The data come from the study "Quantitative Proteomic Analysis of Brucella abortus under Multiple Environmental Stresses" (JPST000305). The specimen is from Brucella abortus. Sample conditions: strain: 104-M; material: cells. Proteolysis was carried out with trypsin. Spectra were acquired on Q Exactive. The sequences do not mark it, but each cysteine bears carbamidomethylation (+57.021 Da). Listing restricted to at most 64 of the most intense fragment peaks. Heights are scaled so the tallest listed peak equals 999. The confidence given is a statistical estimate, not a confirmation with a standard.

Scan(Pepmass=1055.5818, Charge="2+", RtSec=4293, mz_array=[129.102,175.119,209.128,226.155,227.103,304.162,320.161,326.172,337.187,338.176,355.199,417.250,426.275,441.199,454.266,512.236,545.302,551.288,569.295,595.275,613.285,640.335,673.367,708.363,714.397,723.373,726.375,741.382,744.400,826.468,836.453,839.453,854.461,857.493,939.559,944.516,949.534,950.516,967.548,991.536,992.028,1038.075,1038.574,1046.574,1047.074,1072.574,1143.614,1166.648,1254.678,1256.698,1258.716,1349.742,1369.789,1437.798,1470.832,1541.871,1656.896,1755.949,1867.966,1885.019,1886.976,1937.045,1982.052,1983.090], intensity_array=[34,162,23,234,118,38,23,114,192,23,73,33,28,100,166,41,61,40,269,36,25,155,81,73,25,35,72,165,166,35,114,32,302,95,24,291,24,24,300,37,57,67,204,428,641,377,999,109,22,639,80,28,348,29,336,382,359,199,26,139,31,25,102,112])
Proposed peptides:
#1 KPEVDATLIAQSIAQQLER	near certain
Bond coverage: 18 of 18
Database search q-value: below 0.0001
Species: Brucella abortus
Observed mass: 2109.149 Da
Residues whose order the peaks leave open: none
Marked peaks: 175.119 = y1, 209.128 = b2-17, 226.155 = b2, 227.103 = int(PE), 304.162 = y2, 326.172 = int(PEV), 337.187 = b3-18, 338.176 = b3-17, 355.199 = b3, 417.250 = y3, 426.275 = a4, 441.199 = int(PEVD), 454.266 = b4, 512.236 = int(PEVDA), 545.302 = y4, 551.288 = b5-18, 569.295 = b5, 613.285 = int(PEVDAT), 640.335 = b6, 673.367 = y5, 723.373 = b7-18, 741.382 = b7, 744.400 = y6, 826.468 = a8, 836.453 = b8-18, 854.461 = b8, 857.493 = y7, 939.559 = a9, 944.516 = y8, 949.534 = b9-18, 950.516 = b9-17, 967.548 = b9, 991.536 = y18^2, 1038.574 = b10, 1046.574 = prec-18^2, 1047.074 = prec-17^2, 1072.574 = y9, 1143.614 = y10, 1166.648 = b11, 1256.698 = y11, 1349.742 = b13-17, 1369.789 = y12, 1437.798 = b14, 1470.832 = y13, 1541.871 = y14, 1656.896 = y15, 1755.949 = y16, 1867.966 = y17-17, 1885.019 = y17, 1982.052 = y18